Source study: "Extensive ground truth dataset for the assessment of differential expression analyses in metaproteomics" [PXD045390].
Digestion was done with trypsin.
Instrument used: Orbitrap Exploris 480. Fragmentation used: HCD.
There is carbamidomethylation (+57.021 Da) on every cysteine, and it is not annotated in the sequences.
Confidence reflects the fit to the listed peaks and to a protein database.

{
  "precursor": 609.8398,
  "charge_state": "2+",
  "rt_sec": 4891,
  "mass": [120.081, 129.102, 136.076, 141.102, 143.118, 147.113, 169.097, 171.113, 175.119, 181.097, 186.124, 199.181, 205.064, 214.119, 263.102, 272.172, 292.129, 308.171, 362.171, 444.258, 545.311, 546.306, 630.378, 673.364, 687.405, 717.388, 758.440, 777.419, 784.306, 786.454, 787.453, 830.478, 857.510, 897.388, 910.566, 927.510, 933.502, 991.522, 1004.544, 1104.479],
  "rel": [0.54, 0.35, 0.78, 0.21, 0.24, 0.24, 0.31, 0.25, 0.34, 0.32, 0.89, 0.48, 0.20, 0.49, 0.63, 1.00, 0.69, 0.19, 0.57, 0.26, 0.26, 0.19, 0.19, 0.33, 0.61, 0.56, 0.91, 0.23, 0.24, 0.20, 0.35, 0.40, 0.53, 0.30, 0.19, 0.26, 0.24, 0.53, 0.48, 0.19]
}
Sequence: FDVVAGPATITK, 99%
Mods: none
Calculated monoisotopic mass: 1217.6656 Da
Intensity explained: 28%
Bond coverage: 6 of 11
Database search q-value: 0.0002
Neutral mass: 1217.665 Da
Peak labels: y8 at 758.440 | b2 at 263.102 | y7 at 687.405 | b3 at 362.171 | immonium F at 120.081 | y9 at 857.510 | y1-H2O at 129.102 | y1 at 147.113 | y6 at 630.378